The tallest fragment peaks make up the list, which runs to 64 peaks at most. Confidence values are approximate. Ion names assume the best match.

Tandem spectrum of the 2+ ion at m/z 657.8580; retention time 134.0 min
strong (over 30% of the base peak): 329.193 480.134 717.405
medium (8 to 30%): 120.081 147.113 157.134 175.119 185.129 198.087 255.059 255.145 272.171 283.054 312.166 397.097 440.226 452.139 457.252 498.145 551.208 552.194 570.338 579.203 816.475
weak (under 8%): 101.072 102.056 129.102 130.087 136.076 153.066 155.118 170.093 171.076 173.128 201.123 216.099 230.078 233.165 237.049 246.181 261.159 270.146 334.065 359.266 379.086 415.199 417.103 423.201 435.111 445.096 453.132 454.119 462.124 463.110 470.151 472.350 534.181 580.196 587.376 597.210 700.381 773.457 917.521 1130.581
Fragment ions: 157.134 = a2, 147.113 = y1, 185.129 = b2, 773.457 = y6, 129.102 = y1-H2O, 101.072 = Q immonium, 130.087 = y1-NH3, 1130.581 = y9, 472.350 = y4, 246.181 = y2, 587.376 = y5, 359.266 = y3
Best match: ALNDQWDLLVK, probability 0.90
Modified residues: none
Molecular formula: C60H95N15O18
Precursor mass error: +2.7 ppm
Intensity explained: 13%
Bond coverage: 7 of 10
Residues whose order the peaks leave open: A1-L2, N3-Q5

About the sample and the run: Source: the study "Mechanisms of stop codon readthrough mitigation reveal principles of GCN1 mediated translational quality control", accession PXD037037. The study covers Caenorhabditis elegans and Homo sapiens. Proteins were cut into peptides with trypsin. The measurements used Q Exactive HF as the mass spectrometer and HCD for fragmentation.